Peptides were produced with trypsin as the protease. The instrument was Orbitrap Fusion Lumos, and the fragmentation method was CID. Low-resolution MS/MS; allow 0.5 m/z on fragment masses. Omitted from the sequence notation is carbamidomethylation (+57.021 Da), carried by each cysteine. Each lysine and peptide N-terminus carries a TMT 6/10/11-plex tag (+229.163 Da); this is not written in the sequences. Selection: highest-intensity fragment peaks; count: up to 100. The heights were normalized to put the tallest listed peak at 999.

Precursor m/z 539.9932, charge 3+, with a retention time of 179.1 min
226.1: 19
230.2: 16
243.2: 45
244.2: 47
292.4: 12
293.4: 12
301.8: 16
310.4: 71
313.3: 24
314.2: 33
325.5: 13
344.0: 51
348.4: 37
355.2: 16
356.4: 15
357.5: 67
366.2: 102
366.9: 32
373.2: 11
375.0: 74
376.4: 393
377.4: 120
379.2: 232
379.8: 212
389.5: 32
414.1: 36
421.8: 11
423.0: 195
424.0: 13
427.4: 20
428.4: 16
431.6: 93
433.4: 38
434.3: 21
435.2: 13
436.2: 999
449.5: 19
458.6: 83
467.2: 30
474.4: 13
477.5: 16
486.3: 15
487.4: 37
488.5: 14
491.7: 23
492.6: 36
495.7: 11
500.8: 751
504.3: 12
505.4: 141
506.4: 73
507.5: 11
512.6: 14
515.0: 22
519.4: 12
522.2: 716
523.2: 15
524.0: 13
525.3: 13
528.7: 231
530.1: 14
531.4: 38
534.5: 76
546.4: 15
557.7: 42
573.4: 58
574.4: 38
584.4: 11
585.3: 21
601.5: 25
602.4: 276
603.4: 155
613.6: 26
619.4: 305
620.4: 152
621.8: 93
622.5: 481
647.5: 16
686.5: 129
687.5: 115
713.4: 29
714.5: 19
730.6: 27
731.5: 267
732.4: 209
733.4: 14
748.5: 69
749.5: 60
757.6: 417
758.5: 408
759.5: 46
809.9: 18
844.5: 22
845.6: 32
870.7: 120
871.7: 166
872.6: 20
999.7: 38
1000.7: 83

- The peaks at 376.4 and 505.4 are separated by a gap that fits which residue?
  A residue mass of 129.0, that of glutamate (E), matches the observed gap of 129.0.

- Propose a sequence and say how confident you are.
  {"MLVLALENEK": "99%"}

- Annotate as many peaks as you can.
  376.4  y1
505.4  y2
619.4  y3
748.5  y4
431.6  y5 2+
573.4  b3
686.5  b4
757.6  b5
379.2  b5 2+
870.7  b6
436.2  b6 2+
999.7  b7
500.8  b7 2+
621.8  b9 2+
487.4  y2-H2O
601.5  y3-H2O
602.4  y3-NH3
731.5  y4-NH3
844.5  y5-NH3
377.4  y1 iso1
488.5  y2-H2O iso1
620.4  y3 iso1

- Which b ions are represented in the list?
  b3, b4, b5, b6, b7 and b9.